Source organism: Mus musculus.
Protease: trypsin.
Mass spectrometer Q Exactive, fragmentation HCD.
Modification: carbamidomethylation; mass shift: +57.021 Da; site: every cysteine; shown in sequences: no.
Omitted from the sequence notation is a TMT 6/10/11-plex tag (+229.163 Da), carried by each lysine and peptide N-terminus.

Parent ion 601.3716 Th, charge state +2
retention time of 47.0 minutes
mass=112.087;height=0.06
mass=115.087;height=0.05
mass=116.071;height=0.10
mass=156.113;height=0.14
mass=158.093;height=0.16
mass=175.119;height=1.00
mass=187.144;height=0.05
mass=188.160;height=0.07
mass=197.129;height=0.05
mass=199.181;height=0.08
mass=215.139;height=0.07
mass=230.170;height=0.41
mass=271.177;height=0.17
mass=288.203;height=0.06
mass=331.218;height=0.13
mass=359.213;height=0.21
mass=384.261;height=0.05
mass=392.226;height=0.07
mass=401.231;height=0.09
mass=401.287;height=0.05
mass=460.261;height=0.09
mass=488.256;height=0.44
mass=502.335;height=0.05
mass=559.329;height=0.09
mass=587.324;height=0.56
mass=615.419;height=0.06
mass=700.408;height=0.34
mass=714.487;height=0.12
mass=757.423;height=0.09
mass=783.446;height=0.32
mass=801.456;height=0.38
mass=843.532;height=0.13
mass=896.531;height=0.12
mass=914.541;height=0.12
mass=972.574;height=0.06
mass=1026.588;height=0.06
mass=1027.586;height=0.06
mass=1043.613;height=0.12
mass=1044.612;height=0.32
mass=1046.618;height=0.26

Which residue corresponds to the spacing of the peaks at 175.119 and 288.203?
The interval measures 113.084 and matches leucine or isoleucine (L/I), residue mass 113.084.

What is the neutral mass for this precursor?
1200.729 Da, where the mass equals 2 times (m/z − 1.00728).

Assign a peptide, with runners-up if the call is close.
EEVITLIR (almost certain)

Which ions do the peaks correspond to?
112.09 is imm(R-NH3); 158.09 is y1-NH3; 175.12 is y1; 187.14 is IT-CO internal; 197.13 is IT-H2O internal; 215.14 is IT internal; 230.17 is tag ion; 271.18 is y2-NH3; 288.20 is y2; 331.22 is a1; 359.21 is b1; 384.26 is y3-NH3; 401.29 is y3; 460.26 is a2; 488.26 is b2; 502.34 is y4; 559.33 is a3; 587.32 is b3; 615.42 is y5; 700.41 is b4; 714.49 is y6; 783.45 is b5-H2O; 801.46 is b5; 843.53 is y7; 896.53 is b6-H2O; 914.54 is b6

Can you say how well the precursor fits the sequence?
The mass error is +0.5 ppm, as the calculated m/z is 601.3713.

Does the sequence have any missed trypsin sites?
Zero.

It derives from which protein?
Ras GTPase-activating-like protein IQGAP1 (Iqgap1, Q9JKF1), residues 894 to 901.